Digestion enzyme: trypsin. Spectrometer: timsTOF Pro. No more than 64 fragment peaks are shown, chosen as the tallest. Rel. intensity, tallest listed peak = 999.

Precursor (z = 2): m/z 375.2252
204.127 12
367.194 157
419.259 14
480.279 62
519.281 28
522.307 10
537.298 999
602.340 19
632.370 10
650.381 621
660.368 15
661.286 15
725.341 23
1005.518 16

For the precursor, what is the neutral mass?
Using (m/z − 1.00728) × 2, the mass is 748.436 Da.

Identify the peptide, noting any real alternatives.
VIGLYGK, probability 99%

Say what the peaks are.
367.19 → y(3) +YGK
480.28 → y(4) +L
537.30 → y(5) +G
650.38 → y(6) +I

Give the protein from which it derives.
Peptidyl-prolyl cis-trans isomerase (PDIGIT_LOCUS14967, A0A9W4XZ95), residues 53 to 59.

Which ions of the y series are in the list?
y3, y4, y5 and y6.